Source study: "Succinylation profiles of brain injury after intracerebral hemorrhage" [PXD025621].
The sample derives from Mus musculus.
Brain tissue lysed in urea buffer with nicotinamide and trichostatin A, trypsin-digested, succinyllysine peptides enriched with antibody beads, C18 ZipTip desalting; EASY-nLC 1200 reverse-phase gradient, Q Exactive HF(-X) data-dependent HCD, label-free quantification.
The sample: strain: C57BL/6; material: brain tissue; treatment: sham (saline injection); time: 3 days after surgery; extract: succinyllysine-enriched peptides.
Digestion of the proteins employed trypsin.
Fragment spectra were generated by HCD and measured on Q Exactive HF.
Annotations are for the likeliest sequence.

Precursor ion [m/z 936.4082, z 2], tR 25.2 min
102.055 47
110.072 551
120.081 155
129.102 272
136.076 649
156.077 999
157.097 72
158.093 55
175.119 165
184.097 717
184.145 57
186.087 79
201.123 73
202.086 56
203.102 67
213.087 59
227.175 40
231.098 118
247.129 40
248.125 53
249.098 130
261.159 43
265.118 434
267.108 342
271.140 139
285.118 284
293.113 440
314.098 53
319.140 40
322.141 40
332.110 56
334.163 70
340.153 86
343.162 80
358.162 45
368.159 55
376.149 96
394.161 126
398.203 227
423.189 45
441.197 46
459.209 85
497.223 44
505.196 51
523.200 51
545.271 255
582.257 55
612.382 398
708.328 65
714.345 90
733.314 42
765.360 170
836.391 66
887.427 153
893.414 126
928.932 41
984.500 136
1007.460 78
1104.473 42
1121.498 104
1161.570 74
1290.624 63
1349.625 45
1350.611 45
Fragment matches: 156.08 y1 +H; 285.12 y2 +E; 398.20 y3 +L; 545.27 y4 +F; 708.33 y5 +Y; 765.36 y6 +G; 836.39 y7 +A; 893.41 y8 +G; 1007.46 y9 +N; 1121.50 y10 +N; 1349.63 y11 +K(succ); 293.11 b2 +YE; 394.16 b3 +T; 523.20 b4 +E; 267.11 y2-H2O; 1104.47 y10-NH3; 376.15 b3-H2O; 505.20 b4-H2O; 265.12 a2; 186.09 internal-GAG; 203.10 internal-ET-CO; 213.09 internal-ET-H2O; 231.10 internal-ET; 261.16 internal-FL; 340.15 internal-EK(succ)-H2O; 343.16 internal-K(succ)N; 358.16 internal-EK(succ); 368.16 internal-GYF; 441.20 internal-TEK(succ)-H2O; 459.21 internal-TEK(succ); 102.06 immonium E; 110.07 immonium H; 120.08 immonium F; 136.08 immonium Y
Rank 1: YETEK(succ)NNGAGYFLEH
Conf.: fairly high, 90%
Mods: succinylation on K5
Chemical formula: C83H114N20O30
Intensity explained: 65%
Bonds covered: 13 of 14
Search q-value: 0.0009
Organism: Mus musculus
Specificity: one end was not made by the enzyme